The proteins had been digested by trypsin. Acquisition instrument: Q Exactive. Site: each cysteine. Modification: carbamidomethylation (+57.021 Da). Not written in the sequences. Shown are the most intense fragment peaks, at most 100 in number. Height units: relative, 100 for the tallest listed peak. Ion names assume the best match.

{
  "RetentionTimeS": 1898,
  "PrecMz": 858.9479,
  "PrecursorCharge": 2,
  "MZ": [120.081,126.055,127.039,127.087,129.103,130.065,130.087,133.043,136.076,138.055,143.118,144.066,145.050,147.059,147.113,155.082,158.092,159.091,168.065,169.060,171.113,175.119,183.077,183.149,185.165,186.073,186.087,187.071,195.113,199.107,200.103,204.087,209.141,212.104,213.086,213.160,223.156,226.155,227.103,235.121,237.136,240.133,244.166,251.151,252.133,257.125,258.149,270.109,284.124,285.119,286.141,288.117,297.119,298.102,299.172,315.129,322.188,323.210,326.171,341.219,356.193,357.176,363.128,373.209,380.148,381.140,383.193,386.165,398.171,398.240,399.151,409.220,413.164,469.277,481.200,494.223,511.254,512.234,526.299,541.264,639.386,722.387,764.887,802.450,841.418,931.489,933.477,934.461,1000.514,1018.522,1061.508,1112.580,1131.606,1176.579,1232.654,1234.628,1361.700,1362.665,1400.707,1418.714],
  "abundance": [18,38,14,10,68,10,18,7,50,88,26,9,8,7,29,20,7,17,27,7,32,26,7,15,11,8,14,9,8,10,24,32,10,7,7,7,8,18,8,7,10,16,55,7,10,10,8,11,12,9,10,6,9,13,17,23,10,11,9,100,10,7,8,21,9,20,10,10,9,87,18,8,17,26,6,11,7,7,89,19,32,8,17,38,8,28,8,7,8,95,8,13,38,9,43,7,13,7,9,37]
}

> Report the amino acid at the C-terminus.
Lysine, K.

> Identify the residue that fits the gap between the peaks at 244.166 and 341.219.
Gap: 97.053 | Match: proline (P) | Residue mass: 97.053

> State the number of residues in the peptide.
Peptide length = 17 residues.

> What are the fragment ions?
147.113: y1; 244.166: y2; 341.219: y3; 398.240: y4; 469.277: y5; 526.299: y6; 639.386: y7; 802.450: y8; 931.489: y9; 1018.522: y10; 1131.606: y11; 1232.654: y12; 1361.700: y13; 1418.714: y14; 171.113: b2; 299.172: b3; 356.193: b4; 129.103: y1-H2O; 130.087: y1-NH3; 226.155: y2-H2O; 323.210: y3-H2O; 1000.514: y10-H2O; 1400.707: y14-H2O; 764.887: y15-H2O(2+); 143.118: a2; 127.087: internal-GP-CO; 155.082: internal-GP; 158.092: internal-QG-CO; 169.060: internal-GE-H2O; 186.087: internal-QG; 187.071: internal-GE; 195.113: internal-PP; 200.103: internal-AQ; 252.133: internal-GPP; 257.125: internal-AQG; 270.109: internal-GET-H2O; 288.117: internal-GET; 297.119: internal-QGE-H2O; 315.129: internal-QGE; 380.148: internal-SEY; 386.165: internal-AQGE; 136.076: Y immonium

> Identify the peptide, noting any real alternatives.
VAQGETLSEYIGAGPPK, probability 99%

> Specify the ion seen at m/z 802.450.
The signal at m/z 802.450 corresponds to y8, namely the last 8 residues (YIGAGPPK), charge 1+.